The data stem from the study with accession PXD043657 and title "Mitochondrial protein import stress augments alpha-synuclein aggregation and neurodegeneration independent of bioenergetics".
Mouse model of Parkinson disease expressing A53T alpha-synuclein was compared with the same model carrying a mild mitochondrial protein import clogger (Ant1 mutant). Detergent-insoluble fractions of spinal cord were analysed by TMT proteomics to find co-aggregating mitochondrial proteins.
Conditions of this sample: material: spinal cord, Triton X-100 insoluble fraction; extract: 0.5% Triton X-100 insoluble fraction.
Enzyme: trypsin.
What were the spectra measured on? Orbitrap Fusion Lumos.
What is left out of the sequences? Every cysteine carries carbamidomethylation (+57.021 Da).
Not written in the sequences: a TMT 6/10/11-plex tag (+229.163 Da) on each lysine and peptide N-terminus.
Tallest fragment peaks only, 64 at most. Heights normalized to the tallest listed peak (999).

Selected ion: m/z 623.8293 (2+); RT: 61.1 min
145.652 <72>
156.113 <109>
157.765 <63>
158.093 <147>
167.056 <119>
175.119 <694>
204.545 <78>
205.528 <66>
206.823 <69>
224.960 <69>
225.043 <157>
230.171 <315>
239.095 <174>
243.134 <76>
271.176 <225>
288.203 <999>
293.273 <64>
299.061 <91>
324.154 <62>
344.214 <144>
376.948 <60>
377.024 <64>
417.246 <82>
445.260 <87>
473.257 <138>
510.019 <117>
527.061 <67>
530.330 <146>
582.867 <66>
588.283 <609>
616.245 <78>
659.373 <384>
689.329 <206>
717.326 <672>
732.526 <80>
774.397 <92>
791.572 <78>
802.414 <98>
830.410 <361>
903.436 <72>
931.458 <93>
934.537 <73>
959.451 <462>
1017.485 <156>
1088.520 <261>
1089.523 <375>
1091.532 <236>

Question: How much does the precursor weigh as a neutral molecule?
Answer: 1245.644 Da [(m/z − 1.00728) × 2].

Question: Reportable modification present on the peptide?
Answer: No, nothing to report.

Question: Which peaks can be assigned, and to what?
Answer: y2 at 288.203, y1 at 175.119, b4 at 717.326, b3 at 588.283, b6 at 959.451, y5 at 659.373, b5 at 830.410, whole tag at 230.171, y2-NH3 at 271.176, a4 at 689.329, y1-NH3 at 158.093, y4 at 530.330, b1 at 344.214, b2 at 473.257, a5 at 802.414, a6 at 931.458, y6 at 774.397, a2 at 445.260, y3 at 417.246, internal EL at 243.134, y7 at 903.436

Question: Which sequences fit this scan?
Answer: NEDELELR
ID confidence: confident

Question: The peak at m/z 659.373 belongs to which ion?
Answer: m/z 659.373 corresponds to y5, i.e. the last 5 residues (ELELR), charge 1+.

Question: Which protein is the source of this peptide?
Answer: Sorbin and SH3 domain-containing protein 2 (Sorbs2, Q3UTJ2), residues 1136 to 1143; the same sequence is also encoded elsewhere (other genes: 1).

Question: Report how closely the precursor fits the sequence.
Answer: Theory gives m/z 623.8275; the error is then +2.9 ppm.

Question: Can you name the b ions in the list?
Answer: b1, b2, b3, b4, b5 and b6.